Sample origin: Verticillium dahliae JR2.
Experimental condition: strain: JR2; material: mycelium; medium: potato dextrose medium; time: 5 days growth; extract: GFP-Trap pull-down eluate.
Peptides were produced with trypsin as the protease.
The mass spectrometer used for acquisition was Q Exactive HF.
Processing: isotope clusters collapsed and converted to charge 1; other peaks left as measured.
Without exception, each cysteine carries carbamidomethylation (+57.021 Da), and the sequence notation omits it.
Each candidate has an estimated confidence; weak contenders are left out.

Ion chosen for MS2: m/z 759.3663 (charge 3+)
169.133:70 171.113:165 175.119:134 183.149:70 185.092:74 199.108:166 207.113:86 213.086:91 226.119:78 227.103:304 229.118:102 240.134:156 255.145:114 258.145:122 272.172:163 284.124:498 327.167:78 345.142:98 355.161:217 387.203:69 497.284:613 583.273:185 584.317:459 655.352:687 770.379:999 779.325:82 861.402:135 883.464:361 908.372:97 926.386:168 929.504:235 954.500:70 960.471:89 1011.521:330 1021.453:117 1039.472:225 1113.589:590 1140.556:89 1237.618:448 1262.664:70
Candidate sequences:
  YGQTAEEFLPEGALDASPQPR	0.99
PTMs: none; Chemical formula: C100H150N26O35; Precursor error: +0.6 ppm; Order taken from the database: Y1-E7, P18-Q19
Peaks accounted for: y1+ = 175.119; y2+ = 272.172; y4+ = 497.284; y5+ = 584.317; y6+ = 655.352; y7+ = 770.379; y8+ = 883.464; y9+ = 954.500; y10+ = 1011.521; y11+ = 1140.556; y12+ = 1237.618; b7+ = 779.325; b8+ = 926.386; b9+ = 1039.472; y2-NH3+ = 255.145; b8-H2O+ = 908.372; int. SP = 185.092; int. PE-CO = 199.108; int. PQ = 226.119; int. PE = 227.103; int. LD = 229.118; int. PEG = 284.124; int. PEGA = 355.161; int. PEGALD = 583.273